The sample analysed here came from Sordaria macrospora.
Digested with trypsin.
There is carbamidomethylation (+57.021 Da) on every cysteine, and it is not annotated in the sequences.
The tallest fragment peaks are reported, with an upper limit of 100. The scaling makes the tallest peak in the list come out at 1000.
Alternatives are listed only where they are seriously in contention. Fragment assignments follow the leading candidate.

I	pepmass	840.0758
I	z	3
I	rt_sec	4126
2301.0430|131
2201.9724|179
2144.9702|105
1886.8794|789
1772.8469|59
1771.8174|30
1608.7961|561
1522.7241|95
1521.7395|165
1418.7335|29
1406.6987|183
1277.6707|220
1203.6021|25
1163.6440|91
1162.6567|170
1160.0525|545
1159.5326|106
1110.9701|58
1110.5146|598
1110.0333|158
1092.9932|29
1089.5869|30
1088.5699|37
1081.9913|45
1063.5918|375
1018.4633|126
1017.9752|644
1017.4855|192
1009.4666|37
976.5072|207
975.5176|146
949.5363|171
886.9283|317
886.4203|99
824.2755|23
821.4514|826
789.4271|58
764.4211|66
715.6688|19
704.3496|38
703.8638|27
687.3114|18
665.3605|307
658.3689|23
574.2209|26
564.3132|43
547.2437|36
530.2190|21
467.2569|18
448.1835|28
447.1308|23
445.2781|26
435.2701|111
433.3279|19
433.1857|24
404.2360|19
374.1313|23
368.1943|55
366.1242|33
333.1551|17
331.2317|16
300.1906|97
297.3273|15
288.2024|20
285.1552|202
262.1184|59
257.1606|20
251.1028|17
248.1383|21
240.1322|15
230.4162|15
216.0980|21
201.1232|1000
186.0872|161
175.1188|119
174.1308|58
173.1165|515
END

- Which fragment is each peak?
  y1 +R = 175.1188; y2 +L = 288.2024; y3 +F = 435.2701; y4 +E = 564.3132; y5 +T = 665.3605; y6 +V = 764.4211; y7 +G = 821.4514; y8 +K = 949.5363; y9 +N = 1063.5918; y10 +V = 1162.6567; y11 +D = 1277.6707; y12^2 +E = 703.8638; y13 +D = 1521.7395; y14 +S = 1608.7961; y15 +Y = 1771.8174; y15^2 = 886.4203; y16 +D = 1886.8794; y17^2 +F = 1017.4855; y19^2 +GQ = 1110.0333; y20^2 +V = 1159.5326; b2 +TV = 201.1232; b3 +V = 300.1906; y18-NH3 = 2144.9702; y19-NH3 = 2201.9724; y20-NH3 = 2301.0430; b5-H2O = 467.2569; int GQ = 186.0872; int YS = 251.1028; int VGQ = 285.1552; int GQF = 333.1551; int GQFD = 448.1835

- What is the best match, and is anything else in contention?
  TVVGQFDYSDEDVNKGVTEFLR
P(correct): 99%

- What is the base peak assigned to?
  m/z 201.1232 = b2; the first 2 residues (TV), charge 1+.

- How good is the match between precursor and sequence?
  Referenced to the computed m/z of 840.0747, the error is +1.3 ppm.

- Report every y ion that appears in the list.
  y1, y2, y3, y4, y5, y6, y7, y8, y9, y10, y11, y12, y13, y14, y15, y16, y17, y19 and y20.

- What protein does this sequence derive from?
  glucokinase (SMACR_01265, A0A8S8ZXR2), residues 210 to 231.